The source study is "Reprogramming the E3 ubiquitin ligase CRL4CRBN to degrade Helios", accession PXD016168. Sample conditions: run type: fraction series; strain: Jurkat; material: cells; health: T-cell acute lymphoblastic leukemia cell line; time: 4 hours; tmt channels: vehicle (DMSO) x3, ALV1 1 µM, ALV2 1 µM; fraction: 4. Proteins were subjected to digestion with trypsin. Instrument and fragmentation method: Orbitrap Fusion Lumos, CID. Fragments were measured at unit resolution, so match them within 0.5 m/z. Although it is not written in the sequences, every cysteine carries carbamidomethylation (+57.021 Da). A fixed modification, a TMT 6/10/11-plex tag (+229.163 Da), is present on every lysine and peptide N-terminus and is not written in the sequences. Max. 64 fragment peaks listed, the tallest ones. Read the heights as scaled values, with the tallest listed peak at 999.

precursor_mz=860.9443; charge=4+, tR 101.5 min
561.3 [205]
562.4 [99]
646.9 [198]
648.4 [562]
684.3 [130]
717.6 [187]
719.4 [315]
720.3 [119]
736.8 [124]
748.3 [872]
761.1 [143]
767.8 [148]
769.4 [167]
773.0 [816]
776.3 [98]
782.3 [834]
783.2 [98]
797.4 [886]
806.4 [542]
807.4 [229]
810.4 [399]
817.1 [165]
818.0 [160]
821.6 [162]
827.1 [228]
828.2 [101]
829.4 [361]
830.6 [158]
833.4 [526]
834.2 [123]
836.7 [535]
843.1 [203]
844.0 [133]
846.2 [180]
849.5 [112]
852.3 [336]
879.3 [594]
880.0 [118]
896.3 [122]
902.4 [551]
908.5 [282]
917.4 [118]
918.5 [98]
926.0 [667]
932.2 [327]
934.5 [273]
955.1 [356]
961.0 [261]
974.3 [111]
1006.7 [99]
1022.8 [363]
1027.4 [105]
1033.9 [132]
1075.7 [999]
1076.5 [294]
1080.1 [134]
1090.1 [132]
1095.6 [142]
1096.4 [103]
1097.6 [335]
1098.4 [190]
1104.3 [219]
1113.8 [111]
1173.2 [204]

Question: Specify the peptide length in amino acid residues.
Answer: Residue count: 28.

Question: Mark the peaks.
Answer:
y3: 561.3
y4: 648.4
y5: 719.4
y6: 806.4
y7: 934.5
y8: 1097.6
y19(2+): 1113.8
b12(2+): 761.1
b14(2+): 846.2
b18(2+): 1075.7
b20(3+): 782.3
b21(3+): 836.7
b22(3+): 879.3
b27(3+): 1022.8
y7-NH3: 917.4
y16(2+) or b25(3+): 961.0
y3 M+1: 562.4
y5 M+1: 720.3
y6 M+1: 807.4
y8 M+1: 1098.4

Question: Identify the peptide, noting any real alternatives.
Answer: {"LQSMLGSLRPAHLGPCSDGHYQSASGQK": 0.99}

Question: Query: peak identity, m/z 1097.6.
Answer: You are looking at y8 at m/z 1097.6, which corresponds to the last 8 residues (YQSASGQK), charge 1+.

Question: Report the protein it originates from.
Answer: Tetratricopeptide repeat protein 5 (TTC5, Q8N0Z6), residues 289 to 316.

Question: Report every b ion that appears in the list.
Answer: b12, b14, b18, b20, b21, b22 and b27.